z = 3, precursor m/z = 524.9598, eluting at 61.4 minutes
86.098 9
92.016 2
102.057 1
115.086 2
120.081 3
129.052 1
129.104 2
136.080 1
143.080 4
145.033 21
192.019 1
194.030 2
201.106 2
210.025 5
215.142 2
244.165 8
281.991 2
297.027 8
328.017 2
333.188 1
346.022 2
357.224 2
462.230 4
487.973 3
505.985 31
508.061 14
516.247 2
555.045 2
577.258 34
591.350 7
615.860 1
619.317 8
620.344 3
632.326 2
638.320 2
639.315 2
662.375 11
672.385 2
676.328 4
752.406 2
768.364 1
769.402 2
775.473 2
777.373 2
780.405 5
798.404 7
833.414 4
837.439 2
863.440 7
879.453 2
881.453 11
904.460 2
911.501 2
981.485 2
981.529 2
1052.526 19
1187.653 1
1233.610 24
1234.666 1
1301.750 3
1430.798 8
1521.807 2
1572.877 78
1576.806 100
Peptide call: AAEAGKGVNIAYAIPK
Match probability: 90%
Modifications: none
Precursor error: -6.1 ppm
Matched intensity: 29%
Bond coverage: 7 of 15
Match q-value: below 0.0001
Order taken from the database: G5-N9, Y12-I14, P15-K16
Labelled peaks:
244.165	y2 +PK
591.350	y5 +YAI
662.375	y6 +A
775.473	y7 +I
615.860	y12 2+
1301.750	y13 +A
1430.798	y14 +E
143.080	b2 +AA
798.404	b9
911.501	b10 +I
780.405	b9-H2O
115.086	a2
1572.877	p
86.098	L/I immonium

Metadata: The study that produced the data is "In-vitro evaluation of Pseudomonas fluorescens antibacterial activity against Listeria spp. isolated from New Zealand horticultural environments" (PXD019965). Sample source (organism): Pseudomonas fluorescens. Pseudomonas fluorescens isolates from an apple packhouse that inhibit Listeria on solid media were profiled by whole-cell lysate proteomics to compare secretion system proteins, especially the type VI secretion system, among strains. Four strains were analysed. Conditions of this sample: material: cells; medium: BHI broth; time: 24 h growth; extract: whole-cell lysate, tryptic digest. Proteins were cut into peptides with trypsin. Spectrometer: TripleTOF 6600.